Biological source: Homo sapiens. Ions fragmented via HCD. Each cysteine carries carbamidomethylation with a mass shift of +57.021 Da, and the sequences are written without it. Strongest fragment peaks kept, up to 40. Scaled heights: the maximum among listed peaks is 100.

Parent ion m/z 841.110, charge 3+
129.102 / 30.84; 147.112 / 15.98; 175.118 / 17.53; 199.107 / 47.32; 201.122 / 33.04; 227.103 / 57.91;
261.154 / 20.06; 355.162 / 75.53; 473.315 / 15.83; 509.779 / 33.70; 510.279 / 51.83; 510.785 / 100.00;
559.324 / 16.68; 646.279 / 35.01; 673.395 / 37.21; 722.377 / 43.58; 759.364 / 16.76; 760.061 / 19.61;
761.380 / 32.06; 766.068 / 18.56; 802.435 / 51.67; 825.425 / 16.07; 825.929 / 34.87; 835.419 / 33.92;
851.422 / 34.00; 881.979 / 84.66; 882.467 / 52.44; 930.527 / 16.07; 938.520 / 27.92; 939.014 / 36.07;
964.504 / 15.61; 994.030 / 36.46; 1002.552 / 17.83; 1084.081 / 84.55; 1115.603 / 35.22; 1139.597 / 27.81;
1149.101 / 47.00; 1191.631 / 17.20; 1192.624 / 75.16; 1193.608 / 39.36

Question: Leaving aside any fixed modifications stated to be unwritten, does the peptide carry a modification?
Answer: None to report.

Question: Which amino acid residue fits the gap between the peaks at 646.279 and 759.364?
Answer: Difference 113.085, in line with leucine or isoleucine (L/I) (residue mass 113.084).

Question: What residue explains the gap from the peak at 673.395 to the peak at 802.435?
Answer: Gap 129.040: glutamate (E), residue mass 129.043.

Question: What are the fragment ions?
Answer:
y1+	175.12
a2+	199.11
b2+	227.10
b3+	355.16
y4+	473.32
b5+	646.28
y6+	673.40
b6+	759.36
y13++	761.38
y7+	802.44
y14++	825.43
p-NH3+++	835.42
b14-H2O++	851.42
y15++	881.98
y8+	930.53
y16++	938.52
y17-NH3++	994.03
y17++	1002.55
y18++	1084.08
y10+	1115.60
y19-NH3++	1139.60

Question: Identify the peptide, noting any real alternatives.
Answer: {"PEQYQILKENYGQKEAEKVAR": 0.99}